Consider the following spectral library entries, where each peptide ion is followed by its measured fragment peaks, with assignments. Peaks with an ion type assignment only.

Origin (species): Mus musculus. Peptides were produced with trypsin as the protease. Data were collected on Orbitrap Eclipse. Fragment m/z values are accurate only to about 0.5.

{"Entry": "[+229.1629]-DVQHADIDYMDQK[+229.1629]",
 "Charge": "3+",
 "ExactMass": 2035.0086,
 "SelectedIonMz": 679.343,
 "peak_list": [[345.22,12,"b1+"],[355.40,48,"b4++"],[376.39,21,"y1+"],[377.38,5,"y1+ isotope"],[390.98,22,"b5++"],[416.34,5,"a2+"],[444.28,18,"b2+"],[445.28,4,"b2+ isotope"],[448.51,100,"b6++"],[487.32,10,"y2-NH3+"],[504.44,32,"y2+"],[505.58,12,"y2+ isotope"],[544.37,8,"a3+"],[553.45,4,"b8-H2O++"],[562.23,26,"b8++ or y7-H2O++"],[572.37,68,"b3+"],[573.40,19,"b3+ isotope"],[619.39,18,"y3+"],[620.47,7,"y3+ isotope"],[644.00,4,"b9++"],[709.38,9,"b4+ or b10++"],[750.48,13,"y4+"],[751.48,5,"y4+ isotope"],[780.37,2,"b5+"],[913.47,11,"y5+"],[914.45,5,"y5+ isotope"],[1028.47,9,"y6+"],[1029.48,6,"y6+ isotope"],[1123.53,4,"b8+"],[1141.60,3,"y7+"],[1142.55,2,"y7+ isotope"],[1256.61,3,"y8+"],[1257.62,2,"y8+ isotope"]]}
Confidence: confident, 99%